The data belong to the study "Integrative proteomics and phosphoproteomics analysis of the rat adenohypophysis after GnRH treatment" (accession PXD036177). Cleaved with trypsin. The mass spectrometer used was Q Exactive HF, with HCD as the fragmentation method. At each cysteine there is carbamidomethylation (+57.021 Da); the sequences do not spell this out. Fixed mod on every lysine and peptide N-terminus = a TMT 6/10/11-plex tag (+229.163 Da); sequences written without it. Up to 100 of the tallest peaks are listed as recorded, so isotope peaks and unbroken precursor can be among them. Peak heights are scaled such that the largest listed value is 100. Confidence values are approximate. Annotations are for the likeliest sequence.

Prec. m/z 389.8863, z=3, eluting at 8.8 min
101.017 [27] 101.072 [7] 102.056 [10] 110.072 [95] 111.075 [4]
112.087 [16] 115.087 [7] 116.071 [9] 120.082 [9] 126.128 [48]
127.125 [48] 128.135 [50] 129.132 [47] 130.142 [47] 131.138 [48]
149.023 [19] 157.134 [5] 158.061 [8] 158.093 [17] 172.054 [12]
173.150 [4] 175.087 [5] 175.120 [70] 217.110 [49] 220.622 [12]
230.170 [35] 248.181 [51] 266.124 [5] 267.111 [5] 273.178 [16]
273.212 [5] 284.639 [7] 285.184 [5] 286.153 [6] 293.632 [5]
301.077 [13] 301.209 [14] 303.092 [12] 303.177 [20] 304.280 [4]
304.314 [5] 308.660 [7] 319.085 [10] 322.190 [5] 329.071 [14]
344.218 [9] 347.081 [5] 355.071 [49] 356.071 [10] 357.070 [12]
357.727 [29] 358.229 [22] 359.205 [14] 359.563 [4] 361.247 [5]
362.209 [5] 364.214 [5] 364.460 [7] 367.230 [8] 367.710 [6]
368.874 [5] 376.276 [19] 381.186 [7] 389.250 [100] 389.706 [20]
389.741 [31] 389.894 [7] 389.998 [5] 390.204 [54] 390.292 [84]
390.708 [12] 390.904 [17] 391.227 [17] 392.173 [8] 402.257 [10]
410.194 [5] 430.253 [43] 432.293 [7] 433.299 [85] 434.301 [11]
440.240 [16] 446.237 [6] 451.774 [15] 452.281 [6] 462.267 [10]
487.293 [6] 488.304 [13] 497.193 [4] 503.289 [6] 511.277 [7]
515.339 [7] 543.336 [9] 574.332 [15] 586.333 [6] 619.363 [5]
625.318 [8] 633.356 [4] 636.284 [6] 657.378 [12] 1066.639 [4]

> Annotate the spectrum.
101.07 Q immonium
102.06 E immonium
110.07 H immonium
111.08 H immonium isotope
112.09 R-NH3 immonium
126.13 reporter ion
127.13 reporter ion
128.14 reporter ion
129.13 reporter ion
130.14 reporter ion
131.14 reporter ion
158.09 y1-NH3
175.12 y1
220.62 y3 2+
230.17 intact tag
273.21 a1
286.15 y2-NH3
301.21 b1
303.18 y2
402.26 a2
430.25 b2
440.24 y3
511.28 y4
515.34 a3
543.34 b3
625.32 y5
657.38 b4

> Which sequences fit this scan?
AEINAHQR
Assignment confidence: near certain
Close rivals: none in contention

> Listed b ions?
b1, b2, b3 and b4.

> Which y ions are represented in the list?
y1, y2, y3, y4 and y5.